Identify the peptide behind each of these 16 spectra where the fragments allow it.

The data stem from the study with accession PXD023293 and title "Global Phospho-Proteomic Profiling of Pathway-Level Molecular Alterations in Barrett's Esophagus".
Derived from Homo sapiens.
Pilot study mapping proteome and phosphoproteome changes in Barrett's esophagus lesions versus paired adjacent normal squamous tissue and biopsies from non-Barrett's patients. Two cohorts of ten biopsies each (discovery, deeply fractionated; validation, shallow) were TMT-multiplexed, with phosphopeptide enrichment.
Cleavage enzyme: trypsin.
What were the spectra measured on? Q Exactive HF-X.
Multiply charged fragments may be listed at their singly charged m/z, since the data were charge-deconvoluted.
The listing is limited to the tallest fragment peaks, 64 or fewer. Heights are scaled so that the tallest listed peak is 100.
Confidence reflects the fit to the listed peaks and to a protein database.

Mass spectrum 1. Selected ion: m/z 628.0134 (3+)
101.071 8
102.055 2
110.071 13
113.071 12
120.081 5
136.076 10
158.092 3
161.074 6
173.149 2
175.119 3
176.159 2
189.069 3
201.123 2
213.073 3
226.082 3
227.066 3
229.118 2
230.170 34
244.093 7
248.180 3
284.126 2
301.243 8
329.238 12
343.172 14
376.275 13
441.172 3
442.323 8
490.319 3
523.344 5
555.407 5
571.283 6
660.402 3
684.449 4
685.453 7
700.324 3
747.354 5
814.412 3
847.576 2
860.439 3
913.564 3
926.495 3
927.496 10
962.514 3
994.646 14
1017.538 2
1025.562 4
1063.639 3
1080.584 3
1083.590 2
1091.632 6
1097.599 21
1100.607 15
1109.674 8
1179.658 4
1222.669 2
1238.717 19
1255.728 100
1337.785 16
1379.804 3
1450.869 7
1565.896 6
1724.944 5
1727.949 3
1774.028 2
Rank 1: GMQDLVEDFK(+229.16)NK(+229.16) [90%]
Fragment ions:
230.170  cleaved tag
1238.717  y6
1337.785  y7
994.646  y4
376.275  y1
1109.674  y5
101.071  immonium Q
1450.869  y8
1565.896  y9
161.074  a2
120.081  immonium F
490.319  y2
189.069  b2
102.055  immonium E
847.576  y3

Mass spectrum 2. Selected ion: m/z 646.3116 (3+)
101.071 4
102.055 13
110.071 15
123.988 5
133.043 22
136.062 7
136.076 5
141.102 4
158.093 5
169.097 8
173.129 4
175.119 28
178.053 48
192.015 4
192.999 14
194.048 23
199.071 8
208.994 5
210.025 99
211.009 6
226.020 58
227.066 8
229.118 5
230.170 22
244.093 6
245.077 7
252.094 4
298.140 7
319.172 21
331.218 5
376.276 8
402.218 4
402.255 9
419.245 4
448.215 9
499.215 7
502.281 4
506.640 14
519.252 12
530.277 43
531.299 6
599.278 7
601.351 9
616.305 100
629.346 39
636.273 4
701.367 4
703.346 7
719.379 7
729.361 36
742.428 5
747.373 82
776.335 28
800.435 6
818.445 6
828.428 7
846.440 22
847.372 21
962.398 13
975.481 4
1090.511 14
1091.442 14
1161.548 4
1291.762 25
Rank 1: (+229.16)-DGQVINETSQHHDDL [75%]
Fragment ions:
530.277  b3
629.346  b4
230.170  cleaved tag
110.071  immonium H
102.055  immonium E
601.351  a4
499.215  y4
742.428  b5
229.118  y2-H2O
502.281  a3
101.071  immonium Q
402.218  b2
636.273  y5

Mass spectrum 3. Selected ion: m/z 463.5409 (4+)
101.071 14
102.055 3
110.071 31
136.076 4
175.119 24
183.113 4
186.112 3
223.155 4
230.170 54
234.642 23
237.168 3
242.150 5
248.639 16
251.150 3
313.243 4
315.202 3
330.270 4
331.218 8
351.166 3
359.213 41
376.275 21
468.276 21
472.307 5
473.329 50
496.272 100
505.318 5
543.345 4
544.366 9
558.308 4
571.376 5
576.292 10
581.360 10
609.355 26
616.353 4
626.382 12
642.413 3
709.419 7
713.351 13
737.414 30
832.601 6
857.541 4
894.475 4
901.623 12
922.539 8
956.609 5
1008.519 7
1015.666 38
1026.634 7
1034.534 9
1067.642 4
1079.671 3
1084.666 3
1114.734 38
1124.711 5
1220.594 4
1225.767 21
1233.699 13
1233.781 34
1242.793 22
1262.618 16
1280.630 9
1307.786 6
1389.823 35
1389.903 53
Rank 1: (+229.16)-EHIQVNK(+229.16)APK(+229.16) [99%]
Fragment ions:
496.272  b2
230.170  cleaved tag
473.329  y2
359.213  b1
1015.666  y5
1114.734  y6
110.071  immonium H
737.414  b4
609.355  b3
1242.793  y7
468.276  a2
376.275  y1
1225.767  y7-NH3
248.639  b2²⁺
101.071  immonium Q
901.623  y4
581.360  a3
544.366  y3
331.218  a1
709.419  a4
1307.786  b7
571.376  internal VNK(+229.16)
472.307  internal NK(+229.16)
242.150  internal IQ
223.155  internal HI-CO
543.345  internal NK(+229.16)A
642.413  internal VNK(+229.16)A
251.150  internal HI
237.168  y2²⁺
102.055  immonium E

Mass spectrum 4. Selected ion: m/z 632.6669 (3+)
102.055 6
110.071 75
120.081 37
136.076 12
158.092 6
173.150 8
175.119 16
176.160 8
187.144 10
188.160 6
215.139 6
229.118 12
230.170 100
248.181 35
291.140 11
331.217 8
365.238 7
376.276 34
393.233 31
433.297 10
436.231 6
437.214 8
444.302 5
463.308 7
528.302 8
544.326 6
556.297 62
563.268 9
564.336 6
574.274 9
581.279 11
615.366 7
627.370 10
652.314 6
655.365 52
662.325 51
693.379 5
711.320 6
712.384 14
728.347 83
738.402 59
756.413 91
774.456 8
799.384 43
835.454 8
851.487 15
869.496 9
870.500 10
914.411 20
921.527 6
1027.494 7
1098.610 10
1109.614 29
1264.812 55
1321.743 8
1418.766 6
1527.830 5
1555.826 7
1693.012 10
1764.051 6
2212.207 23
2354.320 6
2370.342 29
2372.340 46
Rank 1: (+229.16)-YYVTIIDAPGHRDF [99%]
Fragment ions:
230.170  cleaved tag
756.413  b4
728.347  y6
110.071  immonium H
556.297  b2
738.402  b4-H2O
655.365  b3
799.384  y7
120.081  immonium F
393.233  b1
914.411  y8
851.487  b5-H2O
229.118  internal ID
136.076  immonium Y
627.370  a3
187.144  internal TI-CO
574.274  y4
869.496  b5
563.268  internal PGHRD
528.302  a2
437.214  y3
1027.494  y9
365.238  a1
711.320  y6-NH3
215.139  internal TI

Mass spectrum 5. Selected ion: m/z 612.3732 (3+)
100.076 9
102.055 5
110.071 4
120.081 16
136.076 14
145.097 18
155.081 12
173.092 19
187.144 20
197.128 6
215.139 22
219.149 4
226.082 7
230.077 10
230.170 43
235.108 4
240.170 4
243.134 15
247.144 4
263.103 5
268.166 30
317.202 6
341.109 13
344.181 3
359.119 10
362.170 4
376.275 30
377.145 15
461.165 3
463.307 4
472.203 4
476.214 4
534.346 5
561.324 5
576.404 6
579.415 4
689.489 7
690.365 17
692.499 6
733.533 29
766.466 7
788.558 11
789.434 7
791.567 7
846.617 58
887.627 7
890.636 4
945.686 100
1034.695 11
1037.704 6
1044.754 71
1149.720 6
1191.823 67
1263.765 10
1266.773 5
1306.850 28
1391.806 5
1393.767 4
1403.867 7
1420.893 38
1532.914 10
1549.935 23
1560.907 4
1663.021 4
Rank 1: ATLENDFVVLK(+229.16)K(+229.16) [99%]
Fragment ions:
945.686  y4
1044.754  y5
1191.823  y6
846.617  y3
230.170  cleaved tag
1420.893  y8
376.275  y1
268.166  b3-H2O
733.533  y2
1306.850  y7
1549.935  y9
215.139  internal TL
187.144  internal TL-CO
173.092  b2
145.097  a2
120.081  immonium F
243.134  internal LE
377.145  internal NDF
341.109  internal END-H2O
155.081  b2-H2O
1532.914  y9-NH3
359.119  internal END
230.077  internal ND
1403.867  y8-NH3
766.466  y9-H2O²⁺
197.128  internal TL-H2O
263.103  internal DF
102.055  immonium E
476.214  internal NDFV
472.203  internal LEND
1663.021  y10
362.170  internal DFV
219.149  internal FV-CO
235.108  internal DF-CO
247.144  internal FV
344.181  internal TLE

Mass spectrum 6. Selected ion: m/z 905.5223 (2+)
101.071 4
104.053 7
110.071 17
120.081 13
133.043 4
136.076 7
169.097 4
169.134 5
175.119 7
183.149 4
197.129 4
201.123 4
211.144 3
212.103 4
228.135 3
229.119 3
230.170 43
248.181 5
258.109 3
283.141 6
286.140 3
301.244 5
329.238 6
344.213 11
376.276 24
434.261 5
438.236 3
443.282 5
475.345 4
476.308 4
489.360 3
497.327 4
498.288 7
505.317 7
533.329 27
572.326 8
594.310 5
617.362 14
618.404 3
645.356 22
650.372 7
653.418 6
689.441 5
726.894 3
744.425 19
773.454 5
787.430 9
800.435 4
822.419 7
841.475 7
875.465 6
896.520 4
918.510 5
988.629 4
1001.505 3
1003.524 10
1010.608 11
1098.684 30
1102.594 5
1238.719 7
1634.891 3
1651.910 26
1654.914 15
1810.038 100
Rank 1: (+229.16)-NLDLDSIIAEVK(+229.16) and a sodium ion in place of a proton (+21.982 Da), position not fixed by the fragments [40%]
Fragment ions:
1810.038  precursor
230.170  cleaved tag
376.276  y1
344.213  b1
1010.608  y7
572.326  b3
1238.719  y9
475.345  y2
800.435  b5
896.520  precursor-H2O²⁺

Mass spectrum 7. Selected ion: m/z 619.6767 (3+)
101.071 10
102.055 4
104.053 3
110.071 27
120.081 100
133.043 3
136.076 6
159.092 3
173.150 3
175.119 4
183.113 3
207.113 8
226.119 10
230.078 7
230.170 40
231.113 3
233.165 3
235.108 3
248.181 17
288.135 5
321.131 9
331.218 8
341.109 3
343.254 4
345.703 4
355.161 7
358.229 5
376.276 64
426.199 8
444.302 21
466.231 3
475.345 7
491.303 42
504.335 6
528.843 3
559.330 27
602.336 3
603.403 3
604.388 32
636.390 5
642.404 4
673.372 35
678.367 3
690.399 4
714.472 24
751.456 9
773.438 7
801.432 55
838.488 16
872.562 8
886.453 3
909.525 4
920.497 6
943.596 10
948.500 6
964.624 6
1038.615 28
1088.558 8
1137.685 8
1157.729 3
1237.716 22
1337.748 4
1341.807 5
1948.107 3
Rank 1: (+229.16)-TLN(+0.98)NQFASFIDK(+229.16) [98%]
Fragment ions:
120.081  immonium F
376.276  y1
801.432  b5
491.303  y2
230.170  cleaved tag
673.372  b4
604.388  y3
559.330  b3
444.302  b2
838.488  y5
101.071  immonium Q
751.456  y4
207.113  internal SF-CO
331.218  b1
1088.558  b8-H2O
230.078  internal N(+0.98)N
773.438  a5
948.500  b6
909.525  y6
235.108  internal SF

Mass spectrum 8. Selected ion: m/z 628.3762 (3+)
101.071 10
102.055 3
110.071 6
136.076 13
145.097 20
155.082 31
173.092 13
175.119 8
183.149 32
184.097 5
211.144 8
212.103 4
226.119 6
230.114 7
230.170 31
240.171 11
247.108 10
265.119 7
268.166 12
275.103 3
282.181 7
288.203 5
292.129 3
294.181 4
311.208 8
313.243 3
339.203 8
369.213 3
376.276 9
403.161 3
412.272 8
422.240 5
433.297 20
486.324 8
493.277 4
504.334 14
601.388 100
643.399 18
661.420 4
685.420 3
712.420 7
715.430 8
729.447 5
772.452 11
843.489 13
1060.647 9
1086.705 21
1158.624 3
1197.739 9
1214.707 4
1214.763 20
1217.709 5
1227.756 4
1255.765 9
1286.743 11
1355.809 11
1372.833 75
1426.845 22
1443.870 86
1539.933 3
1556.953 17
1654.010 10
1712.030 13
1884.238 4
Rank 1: TAGPIASAQK(+229.16)QPAGK(+229.16) [99%]
Fragment ions:
601.388  y4
1443.870  y10
1372.833  y9
183.149  internal PI-CO
230.170  cleaved tag
155.082  b2-H2O
1426.845  y10-NH3
1086.705  y6
1214.763  y7
145.097  a2
433.297  y2
643.399  y8²⁺
1556.953  y11
504.334  y3
173.092  b2
268.166  internal GPI
1355.809  y9-NH3
101.071  immonium Q
1654.010  y12
1197.739  y7-NH3
376.276  y1
486.324  y3-H2O
211.144  internal PI
339.203  internal AGPI
230.114  b3
712.420  y5-NH3
282.181  internal PIA
226.119  internal QP
729.447  y5
422.240  b5-H2O
493.277  b6-H2O
212.103  b3-H2O
1539.933  y11-NH3
685.420  internal AQK(+229.16)Q
369.213  internal PIAS

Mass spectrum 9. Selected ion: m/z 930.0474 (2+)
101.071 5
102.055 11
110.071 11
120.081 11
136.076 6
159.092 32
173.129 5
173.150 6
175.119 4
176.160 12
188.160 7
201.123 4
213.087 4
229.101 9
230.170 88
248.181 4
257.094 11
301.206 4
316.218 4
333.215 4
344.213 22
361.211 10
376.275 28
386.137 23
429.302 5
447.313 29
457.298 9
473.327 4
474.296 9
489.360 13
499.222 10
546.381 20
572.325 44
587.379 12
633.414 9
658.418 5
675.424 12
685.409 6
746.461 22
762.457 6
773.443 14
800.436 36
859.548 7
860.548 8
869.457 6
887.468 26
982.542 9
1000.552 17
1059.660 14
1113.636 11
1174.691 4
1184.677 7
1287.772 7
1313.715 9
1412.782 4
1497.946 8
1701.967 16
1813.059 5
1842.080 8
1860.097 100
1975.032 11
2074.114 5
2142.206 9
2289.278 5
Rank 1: (+229.16)-NLDLDSIIAEVK(+229.16)A [99%]
Fragment ions:
230.170  cleaved tag
572.325  b3
800.436  b5
447.313  y2
887.468  b6
344.213  b1
746.461  y5
546.381  y3
1000.552  b7
1059.660  y8
675.424  y4
102.055  immonium E
1113.636  b8
457.298  b2
982.542  b7-H2O
1313.715  b10
860.548  y6 13C
1184.677  b9
859.548  y6
1287.772  y10
685.409  b4
869.457  b6-H2O
429.302  a2
1174.691  y9
316.218  a1
1412.782  b11

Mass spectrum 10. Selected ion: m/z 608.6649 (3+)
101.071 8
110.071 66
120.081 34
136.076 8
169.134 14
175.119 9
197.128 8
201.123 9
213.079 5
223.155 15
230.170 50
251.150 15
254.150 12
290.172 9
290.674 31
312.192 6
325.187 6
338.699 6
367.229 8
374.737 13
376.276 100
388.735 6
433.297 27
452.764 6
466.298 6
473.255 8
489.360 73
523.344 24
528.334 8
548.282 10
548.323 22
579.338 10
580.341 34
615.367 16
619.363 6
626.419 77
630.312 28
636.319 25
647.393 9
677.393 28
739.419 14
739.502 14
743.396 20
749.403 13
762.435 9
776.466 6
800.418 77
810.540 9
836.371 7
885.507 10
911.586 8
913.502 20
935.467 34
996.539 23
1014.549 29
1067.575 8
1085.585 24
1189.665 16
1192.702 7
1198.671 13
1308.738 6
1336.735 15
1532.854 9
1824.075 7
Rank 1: (+229.16)-ENYIADIEVDGK(+229.16) [99%]
Fragment ions:
376.276  y1
230.170  cleaved tag
935.467  b6
433.297  y2
636.319  b3
548.323  y3
749.403  b4
647.393  y4
473.255  b2
136.076  immonium Y

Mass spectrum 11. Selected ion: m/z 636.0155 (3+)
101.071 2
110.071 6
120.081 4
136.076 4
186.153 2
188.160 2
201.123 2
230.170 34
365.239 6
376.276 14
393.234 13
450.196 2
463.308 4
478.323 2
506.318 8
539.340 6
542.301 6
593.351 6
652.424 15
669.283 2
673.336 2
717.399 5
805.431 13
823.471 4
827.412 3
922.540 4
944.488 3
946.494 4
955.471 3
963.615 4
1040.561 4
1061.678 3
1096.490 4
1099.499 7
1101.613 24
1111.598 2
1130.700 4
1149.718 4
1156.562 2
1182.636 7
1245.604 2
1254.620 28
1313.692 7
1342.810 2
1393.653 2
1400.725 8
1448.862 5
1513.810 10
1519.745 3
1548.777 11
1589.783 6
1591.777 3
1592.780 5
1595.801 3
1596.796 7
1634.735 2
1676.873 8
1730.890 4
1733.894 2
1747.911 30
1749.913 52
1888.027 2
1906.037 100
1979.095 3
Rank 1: (+229.16)-YISPDQLADLYK(+229.16) with a sodium ion in place of a proton (+21.982 Da) (unlocalised) [90%]
Fragment ions:
1906.037  precursor
230.170  cleaved tag
1254.620  b9
652.424  y3
376.276  y1
393.234  b1
1513.810  y11
506.318  b2
1400.725  y10
1313.692  y9
593.351  b3
539.340  y2
365.239  a1
136.076  immonium Y
827.412  b5
955.471  b6
450.196  internal D(+21.98)QLA
478.323  a2
101.071  immonium Q

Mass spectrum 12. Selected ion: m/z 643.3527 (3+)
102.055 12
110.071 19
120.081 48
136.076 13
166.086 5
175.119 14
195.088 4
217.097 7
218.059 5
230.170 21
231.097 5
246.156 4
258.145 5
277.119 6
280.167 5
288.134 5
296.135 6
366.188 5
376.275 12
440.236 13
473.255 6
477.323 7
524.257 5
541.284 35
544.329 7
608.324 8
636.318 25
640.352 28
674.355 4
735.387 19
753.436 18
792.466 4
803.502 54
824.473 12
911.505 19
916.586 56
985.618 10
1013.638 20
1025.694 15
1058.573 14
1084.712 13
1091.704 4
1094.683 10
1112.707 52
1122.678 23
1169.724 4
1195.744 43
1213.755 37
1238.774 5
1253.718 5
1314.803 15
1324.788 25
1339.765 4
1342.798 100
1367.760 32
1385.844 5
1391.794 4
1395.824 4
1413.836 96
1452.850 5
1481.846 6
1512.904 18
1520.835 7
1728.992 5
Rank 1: (+229.16)-ADGYVLEGK(+229.16)ELEF [55%]
Fragment ions:
120.081  immonium F
636.318  b4
230.170  cleaved tag
735.387  b5
136.076  immonium Y
102.055  immonium E
608.324  a4
1520.835  b10
473.255  b3
277.119  y2-H2O
166.086  y1
1391.794  b9

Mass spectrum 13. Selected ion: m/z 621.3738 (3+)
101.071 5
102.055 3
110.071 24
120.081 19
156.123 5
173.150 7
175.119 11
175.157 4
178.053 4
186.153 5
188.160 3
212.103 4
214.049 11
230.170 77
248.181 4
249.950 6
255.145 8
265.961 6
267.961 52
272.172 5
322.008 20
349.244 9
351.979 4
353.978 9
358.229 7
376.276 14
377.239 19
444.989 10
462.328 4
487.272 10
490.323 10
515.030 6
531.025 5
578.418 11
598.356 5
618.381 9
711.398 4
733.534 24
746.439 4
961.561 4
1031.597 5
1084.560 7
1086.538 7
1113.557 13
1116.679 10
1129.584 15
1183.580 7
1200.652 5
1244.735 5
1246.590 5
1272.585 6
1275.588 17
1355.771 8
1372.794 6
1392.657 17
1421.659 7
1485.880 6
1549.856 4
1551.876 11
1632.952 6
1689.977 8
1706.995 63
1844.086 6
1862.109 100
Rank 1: (+229.16)-FIQQGGGPDK(+229.16)K(+229.16) [99%]
Fragment ions:
1862.109  precursor
230.170  cleaved tag
733.534  y2
377.239  b1
120.081  immonium F
1129.584  b9
376.276  y1
1116.679  y7
490.323  b2
618.381  b3
349.244  a1
1355.771  y9-NH3
1372.794  y9
1485.880  y10
1244.735  y8
101.071  immonium Q
746.439  b4
212.103  internal GGP
462.328  a2

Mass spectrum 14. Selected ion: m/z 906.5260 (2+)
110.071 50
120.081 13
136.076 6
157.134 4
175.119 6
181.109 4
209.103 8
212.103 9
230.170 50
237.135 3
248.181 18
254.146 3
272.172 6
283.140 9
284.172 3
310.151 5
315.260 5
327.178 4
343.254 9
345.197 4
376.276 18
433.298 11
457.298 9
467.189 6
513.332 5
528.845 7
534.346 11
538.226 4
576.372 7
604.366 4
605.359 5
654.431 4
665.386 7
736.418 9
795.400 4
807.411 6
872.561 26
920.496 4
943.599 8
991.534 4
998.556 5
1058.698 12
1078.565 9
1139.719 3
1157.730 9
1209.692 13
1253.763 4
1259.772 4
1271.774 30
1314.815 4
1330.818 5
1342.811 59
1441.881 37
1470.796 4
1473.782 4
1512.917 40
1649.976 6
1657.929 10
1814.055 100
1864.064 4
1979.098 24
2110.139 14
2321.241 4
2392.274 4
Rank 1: (+229.16)-INFPIYVWSSK(+229.16) [50%]
Fragment ions:
230.170  cleaved tag
376.276  y1
120.081  immonium F
457.298  b2
343.254  b1
736.418  y4
576.372  a3
136.076  immonium Y
998.556  y6
315.260  a1
604.366  b3

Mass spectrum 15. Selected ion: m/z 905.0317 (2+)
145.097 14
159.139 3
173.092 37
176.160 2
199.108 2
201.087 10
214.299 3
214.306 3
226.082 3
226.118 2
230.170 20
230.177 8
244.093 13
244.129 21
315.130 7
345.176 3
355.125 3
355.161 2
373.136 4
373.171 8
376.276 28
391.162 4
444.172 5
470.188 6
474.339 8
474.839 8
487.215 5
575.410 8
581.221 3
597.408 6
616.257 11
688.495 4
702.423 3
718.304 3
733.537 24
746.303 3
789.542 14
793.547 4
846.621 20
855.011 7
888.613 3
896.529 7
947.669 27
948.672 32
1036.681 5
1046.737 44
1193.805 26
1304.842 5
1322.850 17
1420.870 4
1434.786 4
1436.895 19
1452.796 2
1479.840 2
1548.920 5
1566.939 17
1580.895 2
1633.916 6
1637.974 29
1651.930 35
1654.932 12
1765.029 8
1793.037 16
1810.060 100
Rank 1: TAAENEFVTLK(+229.16)K(+229.16) [99%]
Fragment ions:
1046.737  y5
173.092  b2
948.672  y4 13C
376.276  y1
947.669  y4
1193.805  y6
733.537  y2
244.129  b3
846.621  y3
230.170  cleaved tag
1436.895  y8
1322.850  y7
145.097  a2
244.093  internal EN
616.257  b6
201.087  internal AE
373.171  b4
315.130  internal AEN
896.529  precursor-NH3²⁺
597.408  y6²⁺
470.188  b5-NH3
444.172  internal AENE
1304.842  y7-H2O
1548.920  y9-NH3
487.215  b5
373.136  internal ENE
391.162  internal NEF
355.125  internal ENE-H2O
226.082  internal EN-H2O
345.176  a4
746.303  b7-NH3
355.161  b4-H2O
226.118  b3-H2O

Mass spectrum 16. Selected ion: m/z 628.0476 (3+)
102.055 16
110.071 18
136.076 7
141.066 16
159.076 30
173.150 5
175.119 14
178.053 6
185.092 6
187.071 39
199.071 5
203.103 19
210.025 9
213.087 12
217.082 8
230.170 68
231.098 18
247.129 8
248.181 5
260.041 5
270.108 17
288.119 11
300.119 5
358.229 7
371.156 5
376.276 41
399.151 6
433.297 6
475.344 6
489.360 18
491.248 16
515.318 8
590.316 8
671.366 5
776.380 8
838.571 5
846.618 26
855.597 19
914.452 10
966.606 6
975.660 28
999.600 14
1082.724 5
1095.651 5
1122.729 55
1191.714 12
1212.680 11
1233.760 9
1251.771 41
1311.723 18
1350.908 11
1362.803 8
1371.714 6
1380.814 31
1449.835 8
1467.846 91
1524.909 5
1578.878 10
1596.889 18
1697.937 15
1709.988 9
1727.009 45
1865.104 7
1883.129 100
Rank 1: (+229.16)-QANQENLPILK(+229.16)R [80%]
Fragment ions:
230.170  cleaved tag
855.597  y5
102.055  immonium E
175.119  y1
914.452  b6
515.318  a3
358.229  b1
838.571  y5-NH3
671.366  b4
1524.909  y11
1082.724  y7